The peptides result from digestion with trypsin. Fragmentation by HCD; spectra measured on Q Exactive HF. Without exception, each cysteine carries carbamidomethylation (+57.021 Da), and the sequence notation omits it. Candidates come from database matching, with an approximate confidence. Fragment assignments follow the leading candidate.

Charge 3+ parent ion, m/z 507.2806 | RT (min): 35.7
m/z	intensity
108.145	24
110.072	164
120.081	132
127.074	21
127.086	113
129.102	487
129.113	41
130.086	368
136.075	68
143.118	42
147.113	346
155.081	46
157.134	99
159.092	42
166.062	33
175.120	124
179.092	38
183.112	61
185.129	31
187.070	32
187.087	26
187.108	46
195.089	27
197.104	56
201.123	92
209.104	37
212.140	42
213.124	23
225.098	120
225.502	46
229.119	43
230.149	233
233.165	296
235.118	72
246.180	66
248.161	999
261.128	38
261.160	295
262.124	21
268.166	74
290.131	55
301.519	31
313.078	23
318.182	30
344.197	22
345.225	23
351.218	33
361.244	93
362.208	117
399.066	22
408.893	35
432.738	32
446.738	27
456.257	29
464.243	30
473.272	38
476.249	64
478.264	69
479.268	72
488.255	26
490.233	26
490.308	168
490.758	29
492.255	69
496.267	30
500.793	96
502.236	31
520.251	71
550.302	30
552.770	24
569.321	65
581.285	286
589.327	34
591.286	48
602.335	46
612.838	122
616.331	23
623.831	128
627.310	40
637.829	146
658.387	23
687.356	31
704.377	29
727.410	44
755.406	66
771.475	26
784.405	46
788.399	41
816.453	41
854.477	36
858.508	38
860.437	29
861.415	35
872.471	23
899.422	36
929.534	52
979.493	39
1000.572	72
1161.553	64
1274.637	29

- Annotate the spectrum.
  147.113 y1+ +K | 246.180 y2+ +V | 351.218 y6++ | 816.453 y7+ +D | 929.534 y8+ +I | 1000.572 y9+ +A | 500.793 y9++ | 569.321 y10++ +H | 612.838 y11++ +S | 408.893 y11+++ | 520.251 b5+ | 591.286 b6+ +A | 704.377 b7+ +I | 488.255 b9++ +DR | 552.770 b10++ +E | 1161.553 b11+ +G | 581.285 b11++ | 1274.637 b12+ +I | 637.829 b12++ | 687.356 b13++ +V | 129.102 y1-H2O+ | 130.086 y1-NH3+ | 502.236 b5-H2O+ | 155.081 a2+ | 268.166 a3+ | 492.255 a5+ | 456.257 internal AIDR | 110.072 H immonium | 129.113 R immonium

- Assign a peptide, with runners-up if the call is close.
  1. [-17.0265]-QAISHAIDREGIVK [0.99]